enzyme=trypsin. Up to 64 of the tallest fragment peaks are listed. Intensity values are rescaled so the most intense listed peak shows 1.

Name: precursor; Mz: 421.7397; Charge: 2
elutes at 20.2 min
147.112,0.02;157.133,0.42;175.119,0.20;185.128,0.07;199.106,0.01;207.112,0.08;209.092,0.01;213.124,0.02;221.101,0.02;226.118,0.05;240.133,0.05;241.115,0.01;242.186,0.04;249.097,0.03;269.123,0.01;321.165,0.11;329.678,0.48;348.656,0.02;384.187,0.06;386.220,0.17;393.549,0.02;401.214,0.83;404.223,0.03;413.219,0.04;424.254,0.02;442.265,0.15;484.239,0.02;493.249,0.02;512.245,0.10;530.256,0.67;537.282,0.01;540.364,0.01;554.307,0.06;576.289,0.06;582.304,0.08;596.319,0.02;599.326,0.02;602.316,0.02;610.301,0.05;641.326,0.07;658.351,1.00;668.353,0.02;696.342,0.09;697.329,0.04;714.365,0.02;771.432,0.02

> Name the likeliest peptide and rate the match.
ALKEPER
Estimated probability: 0.99
Competing matches: none

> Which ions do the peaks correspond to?
658.351  y5
401.214  y3
530.256  y4
329.678  y5++
157.133  a2
175.119  y1
386.220  y6++
442.265  b4
321.165  y5-NH3++
512.245  y4-H2O
185.128  b2
641.326  y5-NH3
384.187  y3-NH3
242.186  internal LK
213.124  b4-NH3++
668.353  b6
771.432  y6
484.239  internal KEPE
424.254  b4-H2O